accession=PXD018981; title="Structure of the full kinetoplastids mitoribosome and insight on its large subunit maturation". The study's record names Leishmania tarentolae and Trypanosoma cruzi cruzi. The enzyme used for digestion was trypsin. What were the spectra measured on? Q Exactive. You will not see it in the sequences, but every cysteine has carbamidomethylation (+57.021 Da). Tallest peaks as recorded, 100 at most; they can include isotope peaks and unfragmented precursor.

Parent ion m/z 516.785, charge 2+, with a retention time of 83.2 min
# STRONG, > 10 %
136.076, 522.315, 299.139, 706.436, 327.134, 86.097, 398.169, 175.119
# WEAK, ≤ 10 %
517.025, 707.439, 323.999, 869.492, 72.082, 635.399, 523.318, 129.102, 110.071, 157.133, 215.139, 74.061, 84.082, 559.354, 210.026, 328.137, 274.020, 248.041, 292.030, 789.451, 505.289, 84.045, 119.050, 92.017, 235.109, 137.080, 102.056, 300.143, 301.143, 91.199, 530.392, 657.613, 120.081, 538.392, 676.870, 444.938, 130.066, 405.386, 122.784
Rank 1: YYALPHLR
How sure: firm, 99%
Chemical formula: C50H73N13O11
Calculated monoisotopic mass: 1031.5553 Da
Backbone bonds with an ion: 5 of 7
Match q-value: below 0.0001
Precursor neutral mass: 1031.555 Da
What each peak is:
* 175.119 = y1+
* 522.315 = y4+
* 635.399 = y5+
* 706.436 = y6+
* 869.492 = y7+
* 327.134 = b2+
* 398.169 = b3+
* 505.289 = y4-NH3+
* 299.139 = a2+
* 235.109 = YA internal
* 86.097 = Imm-L/I
* 110.071 = Imm-H
* 136.076 = Imm-Y
* 137.080 = Imm-Y iso1
* 300.143 = a2+ iso1
* 328.137 = b2+ iso1
* 523.318 = y4+ iso1
* 707.439 = y6+ iso1